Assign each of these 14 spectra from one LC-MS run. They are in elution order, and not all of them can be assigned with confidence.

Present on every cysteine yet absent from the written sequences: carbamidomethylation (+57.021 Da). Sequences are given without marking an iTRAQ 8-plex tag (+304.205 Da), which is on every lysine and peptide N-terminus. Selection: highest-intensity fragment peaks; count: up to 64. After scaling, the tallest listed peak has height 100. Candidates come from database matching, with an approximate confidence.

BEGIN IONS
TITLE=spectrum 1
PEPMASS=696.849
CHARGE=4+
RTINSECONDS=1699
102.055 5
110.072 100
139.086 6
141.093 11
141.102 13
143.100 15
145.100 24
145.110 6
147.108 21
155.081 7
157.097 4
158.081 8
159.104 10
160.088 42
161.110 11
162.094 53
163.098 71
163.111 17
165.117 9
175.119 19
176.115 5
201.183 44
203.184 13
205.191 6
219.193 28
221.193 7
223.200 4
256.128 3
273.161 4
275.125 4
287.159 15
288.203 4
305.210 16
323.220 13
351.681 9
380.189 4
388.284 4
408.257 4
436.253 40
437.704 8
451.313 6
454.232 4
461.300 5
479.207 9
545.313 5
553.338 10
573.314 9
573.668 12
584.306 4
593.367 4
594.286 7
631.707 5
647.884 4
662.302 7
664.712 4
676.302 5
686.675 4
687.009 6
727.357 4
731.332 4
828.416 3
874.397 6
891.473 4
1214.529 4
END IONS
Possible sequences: {"MHEGDEGPGHHHKPGLGEGTP": "80%"}
Fragment annotation: 102.055 -> imm. E, 110.072 -> imm. H, 256.128 -> y3-H2O+, 287.159 -> b2++, 305.210 -> cleaved tag, 351.681 -> b3++, 380.189 -> b4++, 408.257 -> a1+, 436.253 -> b1+, 437.704 -> b5++, 545.313 -> a2+, 573.314 -> b2+, 676.302 -> b10++, 686.675 -> b13+++, 687.009 -> b13+++ isotope, 727.357 -> y8+, 874.397 -> b5+, 891.473 -> y15++, 1214.529 -> b9+

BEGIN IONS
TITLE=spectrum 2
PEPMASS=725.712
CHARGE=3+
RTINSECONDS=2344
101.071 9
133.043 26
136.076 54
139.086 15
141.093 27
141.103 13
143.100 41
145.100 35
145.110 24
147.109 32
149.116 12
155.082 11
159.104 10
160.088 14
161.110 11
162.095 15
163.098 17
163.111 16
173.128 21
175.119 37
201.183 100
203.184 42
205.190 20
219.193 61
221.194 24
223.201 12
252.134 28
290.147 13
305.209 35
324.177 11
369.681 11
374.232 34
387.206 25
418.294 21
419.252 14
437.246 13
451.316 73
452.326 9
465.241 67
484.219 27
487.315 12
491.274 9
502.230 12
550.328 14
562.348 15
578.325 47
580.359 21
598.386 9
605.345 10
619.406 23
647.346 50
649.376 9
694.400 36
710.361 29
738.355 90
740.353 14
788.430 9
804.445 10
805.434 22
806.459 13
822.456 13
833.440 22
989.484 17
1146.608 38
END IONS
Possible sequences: {"CICPPGYSLQNEK at M+1": "99%"}
Formula: C80[13C]14H152N24[15N]2O28S2
Fragment annotation: 101.071 -> imm. Q, 133.043 -> imm. C(cam), 136.076 -> imm. Y, 252.134 -> internal PPG, 305.209 -> cleaved tag, 437.246 -> a1+, 451.316 -> y1+, 465.241 -> b1+, 502.230 -> internal PPGYS, 550.328 -> a2+, 562.348 -> y2-H2O+, 578.325 -> b2+, 580.359 -> y2+, 694.400 -> y3+, 710.361 -> a3+, 738.355 -> b3+, 804.445 -> y4-H2O+, 805.434 -> y4-NH3+, 822.456 -> y4+, 989.484 -> b6+

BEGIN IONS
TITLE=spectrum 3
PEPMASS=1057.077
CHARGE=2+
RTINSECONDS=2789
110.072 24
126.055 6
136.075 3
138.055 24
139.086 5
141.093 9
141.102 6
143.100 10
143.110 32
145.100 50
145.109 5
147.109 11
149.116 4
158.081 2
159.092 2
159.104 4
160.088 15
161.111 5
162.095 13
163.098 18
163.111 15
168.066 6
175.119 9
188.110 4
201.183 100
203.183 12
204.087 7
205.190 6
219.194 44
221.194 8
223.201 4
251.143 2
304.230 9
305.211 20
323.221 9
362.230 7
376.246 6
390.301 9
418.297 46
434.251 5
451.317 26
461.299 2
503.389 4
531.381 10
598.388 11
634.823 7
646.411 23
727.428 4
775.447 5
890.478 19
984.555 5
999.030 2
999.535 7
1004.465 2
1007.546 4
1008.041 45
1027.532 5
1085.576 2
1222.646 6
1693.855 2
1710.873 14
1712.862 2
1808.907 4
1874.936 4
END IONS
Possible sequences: {"LLDEDHTGTVEFK at M+1": "99%"}
Formula: C80[13C]14H150N22[15N]2O30
Fragment annotation: 110.072 -> imm. H, 305.211 -> cleaved tag, 390.301 -> a1+, 418.297 -> b1+, 451.317 -> y1+, 503.389 -> a2+, 531.381 -> b2+, 598.388 -> y2+, 634.823 -> b9-H2O++, 646.411 -> b3+, 727.428 -> y3+, 775.447 -> b4+, 890.478 -> b5+, 984.555 -> y6+, 999.535 -> a6+, 1027.532 -> b6+

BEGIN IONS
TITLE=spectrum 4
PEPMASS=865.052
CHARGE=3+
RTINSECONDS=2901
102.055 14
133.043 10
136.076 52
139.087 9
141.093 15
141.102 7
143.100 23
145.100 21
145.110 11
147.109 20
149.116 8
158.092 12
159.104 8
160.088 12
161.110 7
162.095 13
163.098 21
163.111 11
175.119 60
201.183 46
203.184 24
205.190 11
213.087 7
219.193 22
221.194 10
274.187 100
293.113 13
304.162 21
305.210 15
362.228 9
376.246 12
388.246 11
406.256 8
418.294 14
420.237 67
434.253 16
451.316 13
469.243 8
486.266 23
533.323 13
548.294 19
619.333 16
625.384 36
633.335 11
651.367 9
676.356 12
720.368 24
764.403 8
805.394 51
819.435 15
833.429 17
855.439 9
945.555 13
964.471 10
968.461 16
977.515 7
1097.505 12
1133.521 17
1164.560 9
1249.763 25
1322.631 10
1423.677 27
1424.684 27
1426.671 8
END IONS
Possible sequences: {"DQAGEYECSAENDVSFPDVR at M+1": "98%"}
Formula: C101[13C]7H162N29[15N]O42S
Fragment annotation: 102.055 -> imm. E, 133.043 -> imm. C(cam), 136.076 -> imm. Y, 158.092 -> y1-NH3+, 175.119 -> y1+, 213.087 -> internal PD, 274.187 -> y2+, 293.113 -> internal EY, 305.210 -> cleaved tag, 420.237 -> b1+, 469.243 -> y4-NH3+, 486.266 -> y4+, 548.294 -> b2+, 619.333 -> b3+, 633.335 -> y5+, 676.356 -> b4+, 720.368 -> y6+, 805.394 -> b5+, 819.435 -> y7+, 968.461 -> b6+, 1097.505 -> b7+

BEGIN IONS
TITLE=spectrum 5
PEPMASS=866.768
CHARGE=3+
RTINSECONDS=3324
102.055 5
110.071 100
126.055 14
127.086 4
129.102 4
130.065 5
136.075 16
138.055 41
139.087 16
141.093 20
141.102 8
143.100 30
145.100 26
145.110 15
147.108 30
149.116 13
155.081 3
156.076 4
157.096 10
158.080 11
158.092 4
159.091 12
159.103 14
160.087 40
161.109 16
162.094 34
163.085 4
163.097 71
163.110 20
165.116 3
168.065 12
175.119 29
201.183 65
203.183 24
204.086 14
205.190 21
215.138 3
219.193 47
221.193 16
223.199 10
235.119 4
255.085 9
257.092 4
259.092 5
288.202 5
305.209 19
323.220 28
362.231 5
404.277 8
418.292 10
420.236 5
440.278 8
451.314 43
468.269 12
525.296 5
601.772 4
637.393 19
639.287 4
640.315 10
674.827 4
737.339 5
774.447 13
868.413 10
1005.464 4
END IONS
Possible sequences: {"YGDNNHSQGVNWFHWK at M+1": "90%"}
Formula: C105[13C]14H165N33[15N]2O31
Fragment annotation: 110.071 -> imm. H, 136.075 -> imm. Y, 159.091 -> imm. W, 305.209 -> cleaved tag, 440.278 -> a1+, 451.314 -> y1+, 468.269 -> b1+, 525.296 -> b2+, 601.772 -> b8-H2O++, 637.393 -> y2+, 639.287 -> b9++, 640.315 -> b3+, 737.339 -> b4-NH3+, 774.447 -> y3+, 868.413 -> b5+, 1005.464 -> b6+

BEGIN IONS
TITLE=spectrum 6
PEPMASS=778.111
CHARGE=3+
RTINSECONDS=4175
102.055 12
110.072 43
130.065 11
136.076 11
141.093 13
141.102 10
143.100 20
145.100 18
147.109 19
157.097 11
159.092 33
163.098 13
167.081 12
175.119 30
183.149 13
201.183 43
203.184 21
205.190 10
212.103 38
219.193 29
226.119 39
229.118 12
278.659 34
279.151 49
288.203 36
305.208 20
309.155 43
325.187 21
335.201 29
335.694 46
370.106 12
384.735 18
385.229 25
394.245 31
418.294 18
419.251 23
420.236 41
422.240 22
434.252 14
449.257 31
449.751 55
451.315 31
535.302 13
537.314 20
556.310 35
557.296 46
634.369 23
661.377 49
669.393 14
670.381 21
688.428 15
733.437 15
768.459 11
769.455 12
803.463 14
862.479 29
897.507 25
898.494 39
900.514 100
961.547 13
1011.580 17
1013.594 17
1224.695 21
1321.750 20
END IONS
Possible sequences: {"N(+0.98)HLVEIPPNLPSSLVELR": "98%"}
Formula: C98[13C]7H174N27[15N]O31
Fragment annotation: 102.055 -> imm. E, 110.072 -> imm. H, 175.119 -> y1+, 212.103 -> internal PN, 229.118 -> internal VE, 279.151 -> b2++, 288.203 -> y2+, 309.155 -> internal PPN, 325.187 -> internal PNL, 335.694 -> b3++, 385.229 -> b4++, 420.236 -> b1+, 422.240 -> internal IPPN, 449.751 -> b5++, 557.296 -> b2+, 661.377 -> y12++, 670.381 -> b3+, 769.455 -> b4+, 803.463 -> y7+, 898.494 -> b5+, 900.514 -> y8+, 1011.580 -> b6+, 1013.594 -> y9+, 1224.695 -> y11+, 1321.750 -> y12+

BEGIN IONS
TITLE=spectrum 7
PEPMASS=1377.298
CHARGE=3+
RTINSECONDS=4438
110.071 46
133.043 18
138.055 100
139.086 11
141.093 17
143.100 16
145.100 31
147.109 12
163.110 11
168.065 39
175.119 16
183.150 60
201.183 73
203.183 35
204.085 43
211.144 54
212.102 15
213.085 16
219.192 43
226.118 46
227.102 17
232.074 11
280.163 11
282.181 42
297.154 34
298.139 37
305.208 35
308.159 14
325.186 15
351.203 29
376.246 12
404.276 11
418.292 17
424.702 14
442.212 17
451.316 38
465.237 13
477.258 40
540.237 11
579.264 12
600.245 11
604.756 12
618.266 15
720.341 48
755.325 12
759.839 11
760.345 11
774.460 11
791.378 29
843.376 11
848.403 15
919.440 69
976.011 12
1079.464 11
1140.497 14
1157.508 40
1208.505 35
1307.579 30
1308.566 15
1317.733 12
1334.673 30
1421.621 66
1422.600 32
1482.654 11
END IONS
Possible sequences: {"GDQDAGACEVNPLACLPQAAACAPDLPAFSHGGFSHN at M+3": "85%"}
Formula: C168[13C]7H264N51[15N]O58S3
Fragment annotation: 110.071 -> imm. H, 133.043 -> imm. C(cam), 282.181 -> internal PLA, 297.154 -> internal PQA, 325.186 -> internal NPL, 442.212 -> internal PLAC, 477.258 -> b2+, 579.264 -> y11++, 600.245 -> y6-H2O+, 618.266 -> y6+, 720.341 -> b4+, 755.325 -> y7+, 791.378 -> b5+, 848.403 -> b6+, 919.440 -> b7+, 1079.464 -> b8+, 1140.497 -> y11-NH3+, 1157.508 -> y11+, 1208.505 -> b9+, 1307.579 -> b10+, 1421.621 -> b11+, 1482.654 -> y14+

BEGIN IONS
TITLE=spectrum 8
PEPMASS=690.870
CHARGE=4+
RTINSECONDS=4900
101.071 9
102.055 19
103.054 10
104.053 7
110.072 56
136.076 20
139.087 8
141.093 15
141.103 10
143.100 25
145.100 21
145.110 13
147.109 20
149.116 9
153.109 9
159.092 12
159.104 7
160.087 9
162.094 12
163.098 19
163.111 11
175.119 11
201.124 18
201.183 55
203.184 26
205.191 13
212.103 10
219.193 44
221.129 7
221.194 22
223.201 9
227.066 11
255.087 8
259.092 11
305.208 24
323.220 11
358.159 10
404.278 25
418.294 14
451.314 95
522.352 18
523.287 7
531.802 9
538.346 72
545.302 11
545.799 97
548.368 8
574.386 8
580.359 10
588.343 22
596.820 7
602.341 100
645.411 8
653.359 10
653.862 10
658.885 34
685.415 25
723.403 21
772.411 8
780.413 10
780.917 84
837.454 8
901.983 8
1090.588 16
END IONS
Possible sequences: {"RLD(-18.01)FTGNLIEDIEDGTFSK": "60%", "RLDFT(-18.01)GNLIEDIEDGTFSK": "20%"}
Fragment annotation, assuming the first: 102.055 -> imm. E, 305.208 -> cleaved tag, 358.159 -> internal IED, 451.314 -> y1+, 538.346 -> y2+, 545.799 -> b7++, 602.341 -> b8++, 658.885 -> b9++, 685.415 -> y3+, 723.403 -> b10++, 772.411 -> b11-NH3++, 780.917 -> b11++, 837.454 -> b12++, 901.983 -> b13++, 1090.588 -> b7+

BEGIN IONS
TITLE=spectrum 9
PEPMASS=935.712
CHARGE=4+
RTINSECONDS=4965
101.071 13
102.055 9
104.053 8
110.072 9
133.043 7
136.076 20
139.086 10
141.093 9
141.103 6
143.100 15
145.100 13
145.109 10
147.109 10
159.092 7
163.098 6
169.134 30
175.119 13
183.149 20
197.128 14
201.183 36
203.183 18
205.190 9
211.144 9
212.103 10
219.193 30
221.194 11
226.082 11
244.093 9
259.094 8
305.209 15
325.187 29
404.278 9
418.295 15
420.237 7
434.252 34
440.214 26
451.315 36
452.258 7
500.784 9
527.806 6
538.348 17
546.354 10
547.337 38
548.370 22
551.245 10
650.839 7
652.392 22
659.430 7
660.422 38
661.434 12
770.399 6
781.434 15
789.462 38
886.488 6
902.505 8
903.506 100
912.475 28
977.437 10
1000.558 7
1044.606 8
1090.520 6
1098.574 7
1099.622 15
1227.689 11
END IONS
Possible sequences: {"ELLENPVQPINDMSYFGCLDSVMENSK at M+2": "90%", "ELLENPVQPIN(+0.98)DMSYFGCLDSVMENSK at M+1": "10%"}
Formula: C148[13C]14H257N39[15N]2O53S3
Fragment annotation, assuming the first: 101.071 -> imm. Q, 102.055 -> imm. E, 104.053 -> imm. M, 133.043 -> imm. C(cam), 136.076 -> imm. Y, 169.134 -> internal PV-CO, 183.149 -> internal PI-CO, 197.128 -> internal PV, 211.144 -> internal PI, 212.103 -> internal NP, 226.082 -> internal EN-H2O, 244.093 -> internal EN, 305.209 -> cleaved tag, 325.187 -> internal PVQ, 434.252 -> b1+, 440.214 -> internal ENPV, 451.315 -> y1+, 538.348 -> y2+, 547.337 -> b2+, 652.392 -> y3+, 660.422 -> b3+, 781.434 -> y4+, 789.462 -> b4+, 886.488 -> b5-NH3+, 903.506 -> b5+, 912.475 -> y5+, 1000.558 -> b6+, 1098.574 -> y7+, 1099.622 -> b7+, 1227.689 -> b8+

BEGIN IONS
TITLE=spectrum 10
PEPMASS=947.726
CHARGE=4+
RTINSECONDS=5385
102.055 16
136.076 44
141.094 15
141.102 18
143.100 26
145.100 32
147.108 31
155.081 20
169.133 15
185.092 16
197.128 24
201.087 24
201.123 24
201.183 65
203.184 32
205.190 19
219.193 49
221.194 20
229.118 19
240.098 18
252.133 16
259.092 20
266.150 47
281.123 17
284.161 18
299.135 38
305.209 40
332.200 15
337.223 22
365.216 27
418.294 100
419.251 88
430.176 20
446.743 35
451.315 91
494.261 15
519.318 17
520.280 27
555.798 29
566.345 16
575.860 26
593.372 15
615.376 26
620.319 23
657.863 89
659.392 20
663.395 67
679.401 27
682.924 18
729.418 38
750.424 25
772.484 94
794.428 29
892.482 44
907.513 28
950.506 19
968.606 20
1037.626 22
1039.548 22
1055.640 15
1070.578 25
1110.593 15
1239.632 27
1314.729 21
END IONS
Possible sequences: {"NPVNYFAEVEQIAFDPSN(+0.98)MPPGIEASPDK at M+2": "40%", "NPVNYFAEVEQIAFDPSNMPPGIEASPDK at M+3": "30%", "NPVNYFAEVEQ(+0.98)IAFDPSNMPPGIEASPDK at M+2": "15%"}
Fragment annotation, assuming the first: 102.055 -> imm. E, 136.076 -> imm. Y, 252.133 -> internal PPG, 305.209 -> cleaved tag, 332.200 -> y3++, 365.216 -> internal PPGI, 419.251 -> b1+, 451.315 -> y1+, 494.261 -> internal PPGIE, 566.345 -> y2+, 615.376 -> b3+, 657.863 -> y10++, 663.395 -> y3+, 729.418 -> b4+, 750.424 -> y4+, 892.482 -> b5+, 950.506 -> y6+, 1039.548 -> b6+, 1110.593 -> b7+, 1239.632 -> b8+, 1314.729 -> y10+

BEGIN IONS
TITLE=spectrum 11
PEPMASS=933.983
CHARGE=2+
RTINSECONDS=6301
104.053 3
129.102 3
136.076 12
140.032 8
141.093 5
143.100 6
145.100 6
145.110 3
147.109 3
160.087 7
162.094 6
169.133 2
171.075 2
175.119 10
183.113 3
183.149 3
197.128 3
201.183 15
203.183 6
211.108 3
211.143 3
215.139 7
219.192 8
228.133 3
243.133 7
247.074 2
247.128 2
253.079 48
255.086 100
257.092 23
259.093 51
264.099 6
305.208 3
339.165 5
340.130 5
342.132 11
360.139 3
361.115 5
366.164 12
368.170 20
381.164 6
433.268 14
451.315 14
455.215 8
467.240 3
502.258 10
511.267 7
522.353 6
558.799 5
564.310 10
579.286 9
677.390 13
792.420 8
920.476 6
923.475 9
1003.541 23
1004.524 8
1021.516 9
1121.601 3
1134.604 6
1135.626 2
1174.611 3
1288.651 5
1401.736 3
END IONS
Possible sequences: {"QMLDQTLLELNNM": "90%"}
Formula: C72[13C]7H135N20[15N]O26S2
Fragment annotation: 104.053 -> imm. M, 247.074 -> y2-NH3+, 264.099 -> y2+, 305.208 -> cleaved tag, 361.115 -> y3-NH3+, 433.268 -> b1+, 564.310 -> b2+, 677.390 -> b3+, 792.420 -> b4+, 920.476 -> b5+, 1021.516 -> b6+, 1134.604 -> b7+

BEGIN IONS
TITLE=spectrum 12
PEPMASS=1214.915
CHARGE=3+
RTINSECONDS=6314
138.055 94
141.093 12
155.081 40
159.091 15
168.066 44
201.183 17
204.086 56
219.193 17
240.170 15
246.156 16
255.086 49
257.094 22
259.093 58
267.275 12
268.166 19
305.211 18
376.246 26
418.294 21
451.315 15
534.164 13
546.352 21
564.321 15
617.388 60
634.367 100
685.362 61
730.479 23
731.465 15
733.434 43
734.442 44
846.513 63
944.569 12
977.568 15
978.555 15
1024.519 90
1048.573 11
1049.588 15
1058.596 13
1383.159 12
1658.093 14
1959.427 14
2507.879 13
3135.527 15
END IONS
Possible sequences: {"ALGALVDNCAPGLCPDWEAWDPNQPVENAR at M+3": "90%"}
Formula: C151[13C]7H239N44[15N]O50S2
Fragment annotation: 159.091 -> imm. W, 246.156 -> y2+, 268.166 -> internal PGL, 305.211 -> cleaved tag, 376.246 -> b1+, 546.352 -> b3+, 617.388 -> b4+, 685.362 -> y6+, 730.479 -> b5+, 944.569 -> b7+, 1024.519 -> y9+, 1058.596 -> b8+

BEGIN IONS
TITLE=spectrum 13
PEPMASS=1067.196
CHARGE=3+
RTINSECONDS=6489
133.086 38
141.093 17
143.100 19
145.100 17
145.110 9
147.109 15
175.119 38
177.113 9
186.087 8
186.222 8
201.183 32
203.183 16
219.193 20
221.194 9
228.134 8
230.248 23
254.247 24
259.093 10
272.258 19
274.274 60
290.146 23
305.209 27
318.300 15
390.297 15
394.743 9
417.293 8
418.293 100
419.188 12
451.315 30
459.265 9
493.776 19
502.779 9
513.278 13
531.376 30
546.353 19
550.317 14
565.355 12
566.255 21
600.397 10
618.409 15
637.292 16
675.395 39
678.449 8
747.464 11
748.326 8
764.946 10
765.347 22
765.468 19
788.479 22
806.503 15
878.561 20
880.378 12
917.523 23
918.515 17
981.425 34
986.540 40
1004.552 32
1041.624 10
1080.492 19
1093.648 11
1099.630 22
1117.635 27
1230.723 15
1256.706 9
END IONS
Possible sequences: {"LQELESLIANLGTGDEMVTDQAFEDR at M+1": "98%"}
Formula: C129[13C]7H220N35[15N]O50S
Fragment annotation: 175.119 -> y1+, 186.087 -> internal AN, 228.134 -> internal NL, 290.146 -> y2+, 390.297 -> a1+, 418.293 -> b1+, 419.188 -> y3+, 546.353 -> b2+, 566.255 -> y4+, 637.292 -> y5+, 675.395 -> b3+, 748.326 -> y6-NH3+, 765.347 -> y6+, 788.479 -> b4+, 880.378 -> y7+, 917.523 -> b5+, 981.425 -> y8+, 986.540 -> b6-H2O+, 1004.552 -> b6+, 1080.492 -> y9+, 1099.630 -> b7-H2O+, 1117.635 -> b7+, 1230.723 -> b8+

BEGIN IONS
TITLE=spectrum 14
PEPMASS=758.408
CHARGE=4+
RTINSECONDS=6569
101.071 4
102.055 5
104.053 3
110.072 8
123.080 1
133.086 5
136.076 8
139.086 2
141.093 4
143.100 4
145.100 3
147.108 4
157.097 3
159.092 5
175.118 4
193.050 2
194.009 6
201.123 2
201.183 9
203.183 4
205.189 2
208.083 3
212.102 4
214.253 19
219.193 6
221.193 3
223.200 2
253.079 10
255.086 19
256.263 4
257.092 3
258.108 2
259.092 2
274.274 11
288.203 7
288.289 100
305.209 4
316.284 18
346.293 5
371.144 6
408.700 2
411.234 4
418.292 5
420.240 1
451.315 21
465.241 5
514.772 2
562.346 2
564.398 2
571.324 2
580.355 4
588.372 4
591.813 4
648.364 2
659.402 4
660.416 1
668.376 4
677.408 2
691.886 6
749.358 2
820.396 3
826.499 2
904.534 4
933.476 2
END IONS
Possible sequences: {"HQMDLVATLSQLGLQELFQAPDLR at M+3": "20%", "HQMDLVATLSQLGLQELFQ(+0.98)APDLR at M+2": "10%", "HQMDLVATLSQLGLQ(+0.98)ELFQAPDLR at M+2": "5%", "HQMDLVATLSQ(+0.98)LGLQELFQAPDLR at M+2": "5%"}
Fragment annotation, assuming the first: 101.071 -> imm. Q, 102.055 -> imm. E, 104.053 -> imm. M, 110.072 -> imm. H, 175.118 -> y1+, 288.203 -> y2+, 305.209 -> cleaved tag, 408.700 -> b4++, 465.241 -> b5++, 514.772 -> b6++, 571.324 -> y5+, 591.813 -> b8-H2O++, 648.364 -> b9-H2O++, 691.886 -> b10-H2O++

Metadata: Species sampled: Homo sapiens. Recorded for this sample: material: uterosacral ligament connective tissue. Digestion: trypsin. Instrument of acquisition: Q Exactive.